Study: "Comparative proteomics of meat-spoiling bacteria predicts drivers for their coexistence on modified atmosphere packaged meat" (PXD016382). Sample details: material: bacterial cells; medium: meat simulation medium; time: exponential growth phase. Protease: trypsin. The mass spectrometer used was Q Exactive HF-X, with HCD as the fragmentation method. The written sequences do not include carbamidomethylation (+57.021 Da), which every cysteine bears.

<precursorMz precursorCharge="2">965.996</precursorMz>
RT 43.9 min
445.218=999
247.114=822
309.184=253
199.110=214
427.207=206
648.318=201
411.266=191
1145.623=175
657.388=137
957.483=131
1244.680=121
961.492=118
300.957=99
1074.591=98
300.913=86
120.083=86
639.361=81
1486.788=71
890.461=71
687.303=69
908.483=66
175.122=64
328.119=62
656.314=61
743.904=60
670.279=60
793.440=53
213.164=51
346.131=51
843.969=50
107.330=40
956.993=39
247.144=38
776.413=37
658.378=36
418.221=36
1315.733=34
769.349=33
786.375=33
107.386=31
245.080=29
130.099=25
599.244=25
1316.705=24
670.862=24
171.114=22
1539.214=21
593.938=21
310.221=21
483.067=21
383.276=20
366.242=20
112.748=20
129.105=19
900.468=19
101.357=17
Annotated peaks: y1 +R (175.122); y5 (648.318); y6 +K (776.413); y7 +N (890.461); y8 +A (961.492); y9 +L (1074.591); y10 +A (1145.623); y11 +V (1244.680); y12 +A (1315.733); y14 +GN (1486.788); y14++ (743.904); y15++ +V (793.440); y16++ +T (843.969); y17++ +E (908.483); b2 +N[+0.9840]E (245.080); b3 +T (346.131); b7 (687.303); b8 +V (786.375); b3-H2O (328.119); b6-NH3 (599.244); b7-NH3 (670.279); b8-NH3 (769.349); parent-H2O++ (956.993); parent-NH3++ (957.483); imm. F (120.083)
Candidate peptides:
#1 N[+0.9840]ETVGNAVALANKPNFDR	firm, 99%
Modified residues: deamidation on N1
Molecular formula: C82H131N25O29
Theoretical neutral mass: 1929.9545 Da
Share of listed intensity explained: 33%
Order not shown by the fragments: G5-N6, P14-D17